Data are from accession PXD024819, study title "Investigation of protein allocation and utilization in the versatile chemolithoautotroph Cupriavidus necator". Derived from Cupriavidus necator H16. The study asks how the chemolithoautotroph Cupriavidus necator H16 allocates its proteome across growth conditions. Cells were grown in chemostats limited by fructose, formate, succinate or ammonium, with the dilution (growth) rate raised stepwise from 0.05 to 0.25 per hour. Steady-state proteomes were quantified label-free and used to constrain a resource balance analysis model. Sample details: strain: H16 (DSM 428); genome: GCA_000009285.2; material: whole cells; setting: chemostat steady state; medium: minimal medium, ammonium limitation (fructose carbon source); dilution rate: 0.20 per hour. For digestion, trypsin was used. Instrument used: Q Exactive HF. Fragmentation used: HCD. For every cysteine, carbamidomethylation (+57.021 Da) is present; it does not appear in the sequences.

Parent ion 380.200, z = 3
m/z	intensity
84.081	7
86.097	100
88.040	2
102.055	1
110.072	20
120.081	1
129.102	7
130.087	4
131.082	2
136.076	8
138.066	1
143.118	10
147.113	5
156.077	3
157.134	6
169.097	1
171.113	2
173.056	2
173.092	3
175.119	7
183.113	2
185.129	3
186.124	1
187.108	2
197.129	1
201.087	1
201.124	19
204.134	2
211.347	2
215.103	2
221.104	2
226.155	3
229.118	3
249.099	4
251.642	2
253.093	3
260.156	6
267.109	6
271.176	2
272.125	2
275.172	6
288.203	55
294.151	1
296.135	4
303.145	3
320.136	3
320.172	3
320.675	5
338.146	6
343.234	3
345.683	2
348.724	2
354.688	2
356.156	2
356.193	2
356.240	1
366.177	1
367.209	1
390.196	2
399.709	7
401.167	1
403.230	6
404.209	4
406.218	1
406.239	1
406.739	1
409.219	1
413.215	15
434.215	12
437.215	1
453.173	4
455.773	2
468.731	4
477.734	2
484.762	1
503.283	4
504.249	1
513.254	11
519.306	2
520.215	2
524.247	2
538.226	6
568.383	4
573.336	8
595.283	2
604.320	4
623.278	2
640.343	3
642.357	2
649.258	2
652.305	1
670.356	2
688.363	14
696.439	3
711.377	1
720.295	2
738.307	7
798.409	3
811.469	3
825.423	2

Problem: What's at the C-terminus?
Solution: Residue: arginine (R).

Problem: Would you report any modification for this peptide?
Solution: Yes, this peptide has deamidation on N5.

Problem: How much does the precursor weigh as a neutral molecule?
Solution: 1137.578 Da, from (m/z − 1.00728) × 3.

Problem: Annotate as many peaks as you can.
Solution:
y1	175.119
y2	288.203
y3	403.230
y5	573.336
y6	688.363
y7	825.423
y7(2+)	413.215
y8(2+)	477.734
y9(2+)	513.254
b2	185.129
b6	623.278
y2-NH3	271.176
y6-H2O	670.356
y7-H2O(2+)	404.209
y8-H2O(2+)	468.731
y9-H2O(2+)	504.249
a2	157.134
a6	595.283
internal GI-CO	143.118
internal GI	171.113
internal N(deam)G	173.056
internal AE-CO	173.092
internal AE	201.087
internal ID-CO	201.124
internal ID	229.118
internal EH-H2O	249.099
internal HN(deam)	253.093
internal EH	267.109
internal AEH-H2O	320.136
internal AEH	338.146
internal N(deam)GID	401.167
internal AEHN(deam)	453.173
immonium L/I	86.097
immonium D	88.040
immonium E	102.055
immonium H	110.072

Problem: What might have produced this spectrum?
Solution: LAEHN(deam)GIDIR, very high

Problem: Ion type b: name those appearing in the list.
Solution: b2 and b6.

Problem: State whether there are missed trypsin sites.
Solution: No missed sites.

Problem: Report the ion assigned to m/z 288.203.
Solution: The m/z 288.203 peak is y2, meaning the last 2 residues (IR), charge 1+.

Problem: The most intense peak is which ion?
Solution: The signal at m/z 86.097 corresponds to immonium L/I, namely the immonium ion of leucine or isoleucine.